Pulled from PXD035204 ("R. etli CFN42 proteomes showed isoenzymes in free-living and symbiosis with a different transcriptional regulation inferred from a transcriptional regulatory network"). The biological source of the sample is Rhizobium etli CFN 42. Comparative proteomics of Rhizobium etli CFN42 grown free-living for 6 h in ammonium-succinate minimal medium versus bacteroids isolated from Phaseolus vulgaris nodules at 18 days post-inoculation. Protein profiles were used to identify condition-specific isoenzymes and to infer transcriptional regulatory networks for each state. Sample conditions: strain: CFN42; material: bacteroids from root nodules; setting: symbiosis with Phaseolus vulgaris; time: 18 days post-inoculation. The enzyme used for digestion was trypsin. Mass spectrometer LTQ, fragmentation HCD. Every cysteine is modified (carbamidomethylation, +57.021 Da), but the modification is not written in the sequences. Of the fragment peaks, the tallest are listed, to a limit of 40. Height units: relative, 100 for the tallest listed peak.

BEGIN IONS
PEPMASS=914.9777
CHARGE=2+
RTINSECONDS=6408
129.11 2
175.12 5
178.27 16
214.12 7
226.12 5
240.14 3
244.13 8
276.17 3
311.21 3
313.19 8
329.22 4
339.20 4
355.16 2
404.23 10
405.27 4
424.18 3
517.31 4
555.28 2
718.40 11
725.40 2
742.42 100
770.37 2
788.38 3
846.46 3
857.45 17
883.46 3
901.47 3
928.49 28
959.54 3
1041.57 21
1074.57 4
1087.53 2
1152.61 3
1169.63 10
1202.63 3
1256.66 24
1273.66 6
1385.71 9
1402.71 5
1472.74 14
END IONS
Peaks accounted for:
| m/z | ion |
|---|---|
| 175.12 | y1 +R |
| 276.17 | y2 +T |
| 404.23 | y4 +GA |
| 517.31 | y5 +L |
| 742.42 | y7 +PQ |
| 857.45 | y8 +D |
| 928.49 | y9 +A |
| 1041.57 | y10 +L |
| 1169.63 | y11 +Q |
| 1256.66 | y12 +S |
| 1385.71 | y13 +E |
| 1472.74 | y14 +S |
| 244.13 | b3 +VGS |
| 788.38 | b8 |
| 901.47 | b9 +L |
| 1087.53 | b11 +AD |
| 725.40 | y7-NH3 |
| 1152.61 | y11-NH3 |
| 226.12 | b3-H2O |
| 339.20 | b4-H2O |
| 555.28 | b6-H2O |
| 770.37 | b8-H2O |
| 883.46 | b9-H2O |
| 313.19 | int. QLA |
Rank 1: VGSLSESQLADPQLGATR - 99%
Modified residues: none | Formula: C76H129N23O29 | Monoisotopic mass: 1827.9327 Da | Share of listed intensity explained: 78% | Bond coverage: 13 of 17 | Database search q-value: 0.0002 | Protein's organism: Rhizobium etli | Precursor neutral mass: 1827.941 Da | Residues the ladder does not order: V1-S3, P12-Q13, G15-A16